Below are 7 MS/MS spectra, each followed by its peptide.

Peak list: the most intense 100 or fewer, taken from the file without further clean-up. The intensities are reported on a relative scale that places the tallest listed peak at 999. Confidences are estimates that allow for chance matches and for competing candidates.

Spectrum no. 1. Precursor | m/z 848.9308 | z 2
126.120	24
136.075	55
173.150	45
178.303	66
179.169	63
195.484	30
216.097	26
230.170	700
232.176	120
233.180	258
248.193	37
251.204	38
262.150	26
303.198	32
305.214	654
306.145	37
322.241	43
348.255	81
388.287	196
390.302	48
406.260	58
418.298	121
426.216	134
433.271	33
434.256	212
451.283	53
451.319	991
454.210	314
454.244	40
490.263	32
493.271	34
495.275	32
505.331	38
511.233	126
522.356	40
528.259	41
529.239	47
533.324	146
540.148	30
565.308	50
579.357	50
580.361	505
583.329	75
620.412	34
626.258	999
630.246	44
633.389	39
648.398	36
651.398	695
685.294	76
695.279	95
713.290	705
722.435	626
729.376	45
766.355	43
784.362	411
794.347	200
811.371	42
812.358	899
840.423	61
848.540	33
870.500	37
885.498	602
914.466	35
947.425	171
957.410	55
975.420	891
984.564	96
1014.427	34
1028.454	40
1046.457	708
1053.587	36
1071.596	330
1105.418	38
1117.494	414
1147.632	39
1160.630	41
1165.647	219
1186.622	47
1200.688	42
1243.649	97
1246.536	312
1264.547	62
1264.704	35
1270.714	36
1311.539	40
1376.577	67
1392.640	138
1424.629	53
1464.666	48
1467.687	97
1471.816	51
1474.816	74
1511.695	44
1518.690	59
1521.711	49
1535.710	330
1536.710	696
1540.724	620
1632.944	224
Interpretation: [+304.2071]-C[+45.9877]GDSVYAAEK[+304.2071]
Assignment confidence: probable
Measured neutral mass: 1695.847 Da
Fragment assignments:
ion	m/z
reporter ion	126.12
Y immonium	136.08
whole tag	305.21
int YAA	306.15
a1	426.22
y1	451.32
b1	454.21
b2	511.23
y2	580.36
b3	626.26
y3-H2O	633.39
y3	651.40
a4	685.29
b4-H2O	695.28
b4	713.29
y4	722.44
a5	784.36
b5-H2O	794.35
b5	812.36
y5	885.50
a6	947.43
b6-H2O	957.41
b6	975.42
y6	984.56
b7-H2O	1028.45
b7	1046.46
y7-H2O	1053.59
y7	1071.60
b8	1117.49
y8	1186.62
y9	1243.65
b9	1246.54

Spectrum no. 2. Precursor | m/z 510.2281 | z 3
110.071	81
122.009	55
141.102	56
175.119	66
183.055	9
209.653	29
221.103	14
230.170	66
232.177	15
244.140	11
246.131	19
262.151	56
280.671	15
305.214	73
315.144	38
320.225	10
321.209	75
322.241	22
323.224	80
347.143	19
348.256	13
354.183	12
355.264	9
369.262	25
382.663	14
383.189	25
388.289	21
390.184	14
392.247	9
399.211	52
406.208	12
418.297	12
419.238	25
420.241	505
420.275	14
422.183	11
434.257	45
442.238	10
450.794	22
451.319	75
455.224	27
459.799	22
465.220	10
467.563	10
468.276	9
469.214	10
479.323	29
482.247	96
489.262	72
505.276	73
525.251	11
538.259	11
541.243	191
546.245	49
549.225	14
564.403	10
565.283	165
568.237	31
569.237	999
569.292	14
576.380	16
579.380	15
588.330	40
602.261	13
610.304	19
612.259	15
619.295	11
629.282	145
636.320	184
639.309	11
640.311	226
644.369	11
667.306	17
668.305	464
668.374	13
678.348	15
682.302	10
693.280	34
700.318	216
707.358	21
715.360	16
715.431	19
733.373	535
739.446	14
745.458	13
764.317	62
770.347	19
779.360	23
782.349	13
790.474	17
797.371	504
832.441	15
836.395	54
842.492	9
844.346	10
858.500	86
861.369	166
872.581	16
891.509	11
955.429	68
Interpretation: [+304.2071]-DC[+45.9877]VPAM[+15.9949]M[+15.9949]HSR
Assignment confidence: probable
Protein: WASH complex subunit 4 (Washc4, Q3UMB9)
Measured neutral mass: 1527.662 Da
Fragment assignments:
ion	m/z
H immonium	110.07
y1	175.12
y2-H2O	244.14
y2	262.15
whole tag	305.21
y5-CH4SO^2	315.14
y5^2	347.14
y6^2	382.66
a1	392.25
y3	399.21
b1	420.24
y7-H2O^2	422.18
y4-CH4SO	482.25
a2	541.24
y4	546.25
b2	569.24
y5-CH4SO	629.28
a3	640.31
b3	668.31
y5	693.28
y6-CH4SO	700.32
y6	764.32
y7-CH4SO	797.37
b5	836.40
y7-NH3	844.35
y7	861.37

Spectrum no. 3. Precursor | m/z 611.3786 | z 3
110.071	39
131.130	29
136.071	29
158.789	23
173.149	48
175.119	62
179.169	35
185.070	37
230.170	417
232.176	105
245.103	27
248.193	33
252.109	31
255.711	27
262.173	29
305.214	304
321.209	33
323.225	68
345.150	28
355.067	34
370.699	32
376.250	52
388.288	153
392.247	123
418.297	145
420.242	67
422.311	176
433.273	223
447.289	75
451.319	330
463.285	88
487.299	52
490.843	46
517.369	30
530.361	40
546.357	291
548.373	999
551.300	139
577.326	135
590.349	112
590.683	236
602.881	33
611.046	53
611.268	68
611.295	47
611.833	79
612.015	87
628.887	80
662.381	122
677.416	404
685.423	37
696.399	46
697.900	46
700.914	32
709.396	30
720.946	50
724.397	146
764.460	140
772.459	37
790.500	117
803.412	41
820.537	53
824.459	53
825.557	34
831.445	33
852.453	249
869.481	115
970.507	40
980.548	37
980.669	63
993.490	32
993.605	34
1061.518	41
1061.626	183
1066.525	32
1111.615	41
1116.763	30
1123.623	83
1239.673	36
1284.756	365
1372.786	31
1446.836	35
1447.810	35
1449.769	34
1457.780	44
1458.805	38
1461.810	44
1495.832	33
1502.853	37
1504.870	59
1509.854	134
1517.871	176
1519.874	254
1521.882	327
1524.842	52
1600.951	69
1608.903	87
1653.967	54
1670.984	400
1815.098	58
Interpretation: [TMTpro]-SANFQK[TMTpro]PK[TMTpro]
Assignment confidence: confident
Protein: Myosin-2 (Myh2, G3UW82)
Measured neutral mass: 1831.114 Da
Fragment assignments:
ion	m/z
whole tag	305.21
b1	392.25
y1	451.32
b2	463.29
y3^2	490.84
y2-H2O	530.36
y4-NH3^2	546.36
y2	548.37
b3	577.33
y6^2	685.42
a4	696.40
y7^2	720.95
b4	724.40
a5	824.46
b5	852.45
y3	980.67
b6	1284.76

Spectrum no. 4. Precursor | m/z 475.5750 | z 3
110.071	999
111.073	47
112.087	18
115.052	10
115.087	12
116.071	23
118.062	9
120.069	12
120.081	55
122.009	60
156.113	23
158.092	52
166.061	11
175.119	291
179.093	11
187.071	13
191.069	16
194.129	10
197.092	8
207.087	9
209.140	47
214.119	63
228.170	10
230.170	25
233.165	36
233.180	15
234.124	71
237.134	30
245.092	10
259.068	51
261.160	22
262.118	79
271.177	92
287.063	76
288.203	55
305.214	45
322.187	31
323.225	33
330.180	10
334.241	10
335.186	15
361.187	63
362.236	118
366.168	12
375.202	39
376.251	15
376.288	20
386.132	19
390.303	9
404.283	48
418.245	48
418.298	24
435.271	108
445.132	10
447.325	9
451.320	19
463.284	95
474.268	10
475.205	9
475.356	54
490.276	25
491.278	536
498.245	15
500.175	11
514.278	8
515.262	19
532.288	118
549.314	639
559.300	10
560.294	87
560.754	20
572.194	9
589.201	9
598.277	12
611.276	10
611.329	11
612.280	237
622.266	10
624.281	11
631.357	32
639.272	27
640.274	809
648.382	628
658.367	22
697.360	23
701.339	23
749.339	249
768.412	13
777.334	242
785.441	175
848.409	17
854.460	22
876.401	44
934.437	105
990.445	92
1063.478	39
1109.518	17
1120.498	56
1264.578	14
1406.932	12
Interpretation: [+304.2071]-GEC[+45.9877]HVNFIR
Assignment confidence: probable
Protein: Beta-mannosidase (Manba, Q8K2I4)
Measured neutral mass: 1423.703 Da
Fragment assignments:
ion	m/z
H immonium	110.07
H immonium isotope	111.07
R-NH3 immonium	112.09
F immonium	120.08
y1-NH3	158.09
y1	175.12
int HV-CO	209.14
int VN	214.12
int FI-CO	233.17
int NF-CO	234.12
int HV	237.13
int C[+45.9877]H-CO	259.07
int FI	261.16
int NF	262.12
y2-NH3	271.18
int C[+45.9877]H	287.06
y2	288.20
whole tag	305.21
a1	334.24
int VNF	361.19
b1	362.24
int NFI	375.20
int C[+45.9877]HV	386.13
y3-NH3	418.25
y3	435.27
a2	463.28
int VNFI	474.27
b2	491.28
int HVNF	498.25
int C[+45.9877]HVN	500.18
y4-NH3	532.29
y4	549.31
a3	612.28
b3-H2O	622.27
y5-NH3	631.36
b3	640.27
y5	648.38
a4	749.34
y6-NH3	768.41
b4	777.33
y6	785.44
a5	848.41
b5	876.40
y7	934.44
b6	990.45
y8	1063.48

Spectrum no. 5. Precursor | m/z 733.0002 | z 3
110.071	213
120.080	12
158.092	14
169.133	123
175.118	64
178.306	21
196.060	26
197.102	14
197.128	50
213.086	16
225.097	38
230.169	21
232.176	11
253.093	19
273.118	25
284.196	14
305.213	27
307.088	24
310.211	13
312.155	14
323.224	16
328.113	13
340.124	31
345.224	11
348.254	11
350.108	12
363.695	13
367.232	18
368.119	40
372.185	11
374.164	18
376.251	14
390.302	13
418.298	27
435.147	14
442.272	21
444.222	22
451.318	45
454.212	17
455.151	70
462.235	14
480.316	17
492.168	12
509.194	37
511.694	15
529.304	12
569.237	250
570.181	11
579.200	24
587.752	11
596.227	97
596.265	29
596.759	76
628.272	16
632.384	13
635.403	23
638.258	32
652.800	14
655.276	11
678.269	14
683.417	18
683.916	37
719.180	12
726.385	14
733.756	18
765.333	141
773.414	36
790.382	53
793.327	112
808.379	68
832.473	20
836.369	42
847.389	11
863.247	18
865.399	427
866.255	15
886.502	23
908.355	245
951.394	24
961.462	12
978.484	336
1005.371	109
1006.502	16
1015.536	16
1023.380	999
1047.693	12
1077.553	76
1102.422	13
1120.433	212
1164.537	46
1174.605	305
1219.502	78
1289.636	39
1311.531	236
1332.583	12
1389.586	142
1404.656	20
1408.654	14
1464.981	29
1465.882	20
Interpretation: [+304.2071]-C[+45.9877]DSHDDPVLGLVSGQC[+45.9877]R
Assignment confidence: probable
Protein: Laminin subunit beta-2 (Lamb2, Q61292)
Measured neutral mass: 2195.979 Da
Fragment assignments:
ion	m/z
H immonium	110.07
y1-NH3	158.09
int PV-CO	169.13
y1	175.12
int SH-CO	197.10
int PV	197.13
int DP	213.09
int SH	225.10
int HD	253.09
int SGQ	273.12
int LGL	284.20
whole tag	305.21
y2-NH3	307.09
int PVL	310.21
int DPV	312.16
int DDP	328.11
int DSH	340.12
int PVLG	367.23
int HDD	368.12
int VSGQ	372.19
y3-NH3	435.15
b1	454.21
int DSHD	455.15
int PVLGL	480.32
y4-NH3	492.17
y4	509.19
b2	569.24
y5-NH3	579.20
y5	596.23
a3	628.27
b3-H2O	638.26
y6-NH3	678.27
a4	765.33
b4	793.33
y7	808.38
y8-H2O	847.39
y8	865.40
b5	908.36
y9-NH3	961.46
y9	978.48
b6-H2O	1005.37
b6	1023.38
y10	1077.55
b7-H2O	1102.42
b7	1120.43
y11	1174.61
b8	1219.50
y12	1289.64
b9	1332.58
y13	1404.66

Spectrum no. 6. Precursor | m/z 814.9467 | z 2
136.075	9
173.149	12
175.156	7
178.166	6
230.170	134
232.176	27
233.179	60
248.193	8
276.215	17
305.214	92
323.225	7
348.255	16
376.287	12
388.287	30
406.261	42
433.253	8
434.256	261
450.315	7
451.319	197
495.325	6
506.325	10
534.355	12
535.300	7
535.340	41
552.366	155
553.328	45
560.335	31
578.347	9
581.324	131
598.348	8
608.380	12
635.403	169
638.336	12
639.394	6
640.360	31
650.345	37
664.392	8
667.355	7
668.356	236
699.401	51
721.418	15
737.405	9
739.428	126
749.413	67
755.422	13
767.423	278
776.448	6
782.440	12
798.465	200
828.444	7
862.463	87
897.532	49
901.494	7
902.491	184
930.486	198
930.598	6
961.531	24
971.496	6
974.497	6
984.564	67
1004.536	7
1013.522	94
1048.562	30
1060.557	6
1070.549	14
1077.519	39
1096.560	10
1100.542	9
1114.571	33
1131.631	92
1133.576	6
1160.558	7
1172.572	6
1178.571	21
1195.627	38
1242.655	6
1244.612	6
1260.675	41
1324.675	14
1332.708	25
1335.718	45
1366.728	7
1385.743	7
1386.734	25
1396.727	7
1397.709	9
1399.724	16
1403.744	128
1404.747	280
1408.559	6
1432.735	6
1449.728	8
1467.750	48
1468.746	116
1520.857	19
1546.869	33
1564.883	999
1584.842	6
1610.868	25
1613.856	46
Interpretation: [TMTpro]-EFSVYM[Oxidation]TK[TMTpro]
Assignment confidence: confident
Protein: Aspartate aminotransferase, mitochondrial (Got2, P05202)
Measured neutral mass: 1627.879 Da
Fragment assignments:
ion	m/z
Y immonium	136.08
whole tag	305.21
a1	406.26
b1	434.26
y1	451.32
y2-H2O	534.36
y2-NH3	535.34
y2	552.37
a2	553.33
b2	581.32
y3-CH4SO	635.40
a3	640.36
b3-H2O	650.35
b3	668.36
y3	699.40
a4	739.43
b4-H2O	749.41
b4	767.42
y4-CH4SO	798.47
y4	862.46
y5-CH4SO	897.53
a5	902.49
b5	930.49
y5	961.53
y6-CH4SO	984.56
b6-CH4SO	1013.52
y6	1048.56
b6	1077.52
b7-CH4SO	1114.57
y7-CH4SO	1131.63
b7-H2O	1160.56
b7	1178.57
y7	1195.63

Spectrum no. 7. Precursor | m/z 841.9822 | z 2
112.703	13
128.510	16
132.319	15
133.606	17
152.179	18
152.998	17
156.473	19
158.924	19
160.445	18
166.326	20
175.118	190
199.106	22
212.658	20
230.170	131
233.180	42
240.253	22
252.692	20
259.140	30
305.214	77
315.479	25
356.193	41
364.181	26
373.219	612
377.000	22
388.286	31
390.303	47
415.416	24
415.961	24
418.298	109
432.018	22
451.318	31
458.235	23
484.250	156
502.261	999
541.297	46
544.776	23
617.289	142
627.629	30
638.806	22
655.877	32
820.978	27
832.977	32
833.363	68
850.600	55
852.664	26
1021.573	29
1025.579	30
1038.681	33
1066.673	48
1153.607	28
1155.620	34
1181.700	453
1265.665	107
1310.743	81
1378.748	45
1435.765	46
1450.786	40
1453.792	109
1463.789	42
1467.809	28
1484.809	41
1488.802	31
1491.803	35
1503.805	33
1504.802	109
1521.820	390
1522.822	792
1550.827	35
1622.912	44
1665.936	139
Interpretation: [TMTpro]-LK[TMTpro]SEDEPTR
Assignment confidence: confident
Measured neutral mass: 1681.950 Da
Fragment assignments:
ion	m/z
y1	175.12
int PT	199.11
y2-NH3	259.14
whole tag	305.21
y3-NH3	356.19
y3	373.22
a1	390.30
b1	418.30
y4-H2O	484.25
y4	502.26
y5	617.29
b6^2	655.88
precursor-H2O^2	832.98
y7	833.36
b2	850.60
a4	1038.68
b4	1066.67
b5	1181.70
y8	1265.67
b6	1310.74
b8-NH3	1491.80

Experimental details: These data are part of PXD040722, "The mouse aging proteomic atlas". organism=Mus musculus. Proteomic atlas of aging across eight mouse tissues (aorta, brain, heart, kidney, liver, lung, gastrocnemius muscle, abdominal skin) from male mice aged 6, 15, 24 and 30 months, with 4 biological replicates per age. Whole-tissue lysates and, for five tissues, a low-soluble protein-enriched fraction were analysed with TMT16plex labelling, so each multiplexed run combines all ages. Proteins were subjected to digestion with trypsin. Mass spectrometer: Orbitrap Fusion Lumos.